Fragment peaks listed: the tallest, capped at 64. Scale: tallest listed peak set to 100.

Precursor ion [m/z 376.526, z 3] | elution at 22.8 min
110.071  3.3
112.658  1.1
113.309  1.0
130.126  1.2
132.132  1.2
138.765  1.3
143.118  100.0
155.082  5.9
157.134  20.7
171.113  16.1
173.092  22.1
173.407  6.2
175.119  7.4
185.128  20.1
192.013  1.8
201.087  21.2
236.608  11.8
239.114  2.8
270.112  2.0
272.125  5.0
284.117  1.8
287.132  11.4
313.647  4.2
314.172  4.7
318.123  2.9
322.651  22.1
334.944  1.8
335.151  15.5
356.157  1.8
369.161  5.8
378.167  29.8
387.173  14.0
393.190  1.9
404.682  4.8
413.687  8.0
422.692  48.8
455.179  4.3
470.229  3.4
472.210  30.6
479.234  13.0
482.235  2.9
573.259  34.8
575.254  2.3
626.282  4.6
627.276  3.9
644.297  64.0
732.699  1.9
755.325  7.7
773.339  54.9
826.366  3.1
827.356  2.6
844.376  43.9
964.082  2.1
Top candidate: GIIAEATHC[Carbamidomethyl]R
Match probability: 99%
Runners-up: none in contention
Chemical formula: C46H78N16O15S; Monoisotopic mass: 1126.5553 Da; Matched intensity: 93%; Observed mass: 1126.556 Da; Order taken from the database: G1-I2
Peak annotations: 175.12 = y1+; 335.15 = y2+; 472.21 = y3+; 236.61 = y3++; 573.26 = y4+; 287.13 = y4++; 644.30 = y5+; 322.65 = y5++; 773.34 = y6+; 387.17 = y6++; 844.38 = y7+; 422.69 = y7++; 479.23 = y8++; 171.11 = b2+; 318.12 = y2-NH3+; 455.18 = y3-NH3+; 626.28 = y5-H2O+; 313.65 = y5-H2O++; 755.33 = y6-H2O+; 378.17 = y6-H2O++; 826.37 = y7-H2O+; 827.36 = y7-NH3+; 413.69 = y7-H2O++; 470.23 = y8-H2O++; 143.12 = a2+; 155.08 = int. AT-H2O; 157.13 = int. IA-CO; 173.09 = int. AT; 185.13 = int. IA; 201.09 = int. AE; 239.11 = int. TH; 272.13 = int. AEA; 314.17 = int. IAE; 110.07 = Imm-H

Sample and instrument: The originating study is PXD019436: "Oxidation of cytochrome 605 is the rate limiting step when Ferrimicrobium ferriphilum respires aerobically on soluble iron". Species sampled: Ferrimicrobium acidiphilum DSM 19497. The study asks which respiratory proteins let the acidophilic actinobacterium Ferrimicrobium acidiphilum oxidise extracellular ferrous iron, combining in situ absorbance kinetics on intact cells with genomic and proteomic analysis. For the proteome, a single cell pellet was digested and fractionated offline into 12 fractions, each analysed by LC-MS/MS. Recorded for this sample: strain: DSM 19497; material: cells. Proteolysis: trypsin. Acquisition details: instrument Orbitrap Fusion, fragmentation HCD.